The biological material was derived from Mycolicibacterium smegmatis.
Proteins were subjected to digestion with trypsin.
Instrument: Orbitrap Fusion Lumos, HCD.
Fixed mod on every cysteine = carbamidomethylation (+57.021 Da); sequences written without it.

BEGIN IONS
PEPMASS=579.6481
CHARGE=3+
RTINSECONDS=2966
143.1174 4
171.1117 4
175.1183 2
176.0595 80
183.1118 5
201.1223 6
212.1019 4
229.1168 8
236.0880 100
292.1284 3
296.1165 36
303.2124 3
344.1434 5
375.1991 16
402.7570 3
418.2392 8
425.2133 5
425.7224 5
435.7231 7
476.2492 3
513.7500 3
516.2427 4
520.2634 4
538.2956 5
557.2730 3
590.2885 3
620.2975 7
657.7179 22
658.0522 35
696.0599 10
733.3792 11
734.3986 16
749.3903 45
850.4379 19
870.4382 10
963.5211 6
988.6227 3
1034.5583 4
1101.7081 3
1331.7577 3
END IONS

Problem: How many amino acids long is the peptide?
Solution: Residue count: 16.

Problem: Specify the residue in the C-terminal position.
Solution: The residue is arginine (R).

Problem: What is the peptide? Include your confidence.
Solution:
1. VAQAGYLAITPNLYSR (confidence 99%)

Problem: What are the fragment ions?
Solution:
- y1, 175.1183
- y3, 425.2133
- y4, 538.2956
- y6, 749.3903
- y6++, 375.1991
- y7, 850.4379
- y7++, 425.7224
- y8, 963.5211
- y9, 1034.5583
- b2, 171.1117
- b6, 590.2885
- a2, 143.1174
- int(AGY), 292.1284
Looks chimeric with: IDDPILRVPQLAIHLSDDRK [z=4] - b2 229.1168, y2 303.2124, b3 344.1434, y3 418.2392, y5 620.2975, y6 733.3792, y7 870.4382, b12 1331.7577